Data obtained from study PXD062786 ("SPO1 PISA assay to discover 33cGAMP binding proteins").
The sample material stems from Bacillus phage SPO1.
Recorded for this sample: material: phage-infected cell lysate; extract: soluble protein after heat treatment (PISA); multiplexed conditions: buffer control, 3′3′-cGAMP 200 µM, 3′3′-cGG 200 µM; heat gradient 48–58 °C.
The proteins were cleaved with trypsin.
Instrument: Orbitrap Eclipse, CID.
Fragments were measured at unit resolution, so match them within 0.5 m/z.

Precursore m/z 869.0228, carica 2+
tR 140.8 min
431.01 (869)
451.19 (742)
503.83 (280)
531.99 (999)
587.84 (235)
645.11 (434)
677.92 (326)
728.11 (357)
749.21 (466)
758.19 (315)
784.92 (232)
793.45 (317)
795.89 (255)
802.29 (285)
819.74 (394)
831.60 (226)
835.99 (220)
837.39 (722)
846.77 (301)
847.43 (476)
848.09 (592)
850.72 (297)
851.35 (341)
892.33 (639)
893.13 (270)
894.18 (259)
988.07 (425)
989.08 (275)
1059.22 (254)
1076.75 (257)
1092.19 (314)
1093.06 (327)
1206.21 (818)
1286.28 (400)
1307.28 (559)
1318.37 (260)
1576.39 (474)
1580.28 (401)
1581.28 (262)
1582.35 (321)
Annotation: 451.19 (y1 +K[TMTpro]), 749.21 (y4 +ANL), 1092.19 (y7 +LDD), 1318.37 (y9 +II), 531.99 (b2 +[TMTpro]-NI), 645.11 (b3 +I), 758.19 (b4 +L), 988.07 (b6 +DD), 1059.22 (b7 +A), 1286.28 (b9 +NL), 989.08 (b6 iso1)
Potential peptides:
#1 [TMTpro]-NIILDDANLK[TMTpro]: 0.98
Elemental formula: C65[13C]14H135N15[15N]4O23
Matched intensity: 30%
Backbone bonds with an ion: 7 of 9